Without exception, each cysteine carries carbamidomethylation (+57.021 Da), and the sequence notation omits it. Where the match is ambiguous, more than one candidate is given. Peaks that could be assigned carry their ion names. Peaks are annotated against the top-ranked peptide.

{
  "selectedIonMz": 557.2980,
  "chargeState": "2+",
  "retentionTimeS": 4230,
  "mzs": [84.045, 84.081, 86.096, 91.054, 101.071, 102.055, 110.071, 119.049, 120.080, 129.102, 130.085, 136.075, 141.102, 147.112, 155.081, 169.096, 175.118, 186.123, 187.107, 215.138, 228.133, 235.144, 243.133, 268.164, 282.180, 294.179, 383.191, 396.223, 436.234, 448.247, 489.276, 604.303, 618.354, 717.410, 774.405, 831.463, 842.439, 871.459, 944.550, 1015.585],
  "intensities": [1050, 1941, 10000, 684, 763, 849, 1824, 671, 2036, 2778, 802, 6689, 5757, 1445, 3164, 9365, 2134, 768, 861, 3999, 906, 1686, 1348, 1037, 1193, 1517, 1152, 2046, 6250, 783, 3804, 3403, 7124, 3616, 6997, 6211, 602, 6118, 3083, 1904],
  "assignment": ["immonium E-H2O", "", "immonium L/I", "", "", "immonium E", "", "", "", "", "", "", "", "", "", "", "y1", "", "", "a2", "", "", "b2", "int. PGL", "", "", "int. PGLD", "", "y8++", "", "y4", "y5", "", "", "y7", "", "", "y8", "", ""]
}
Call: LEPGLDSLNR (very strong, 99%)
PTMs: none | Monoisotopic mass: 1112.5826 Da | Precursor error: -1.0 ppm | Matched intensity: 41% | Backbone bonds with an ion: 5 of 9 | Protein match: SLC29A1_2_3 (MEDL_45621, A0A8S3THK0) | Organism: Mytilus edulis | Order not fixed by the main ion series: L1-E2, G4-L5, S7-N9

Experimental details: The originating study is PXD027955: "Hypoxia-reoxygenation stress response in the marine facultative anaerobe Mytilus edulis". The sample comes from Mytilus edulis. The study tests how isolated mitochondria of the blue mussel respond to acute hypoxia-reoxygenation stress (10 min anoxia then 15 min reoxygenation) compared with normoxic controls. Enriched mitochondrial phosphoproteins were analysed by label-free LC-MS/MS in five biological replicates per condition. Recorded for this sample: material: digestive gland mitochondria; extract: phosphoprotein enrichment; treatment: normoxic control. Proteins were digested with trypsin. The peptides were measured on Q Exactive.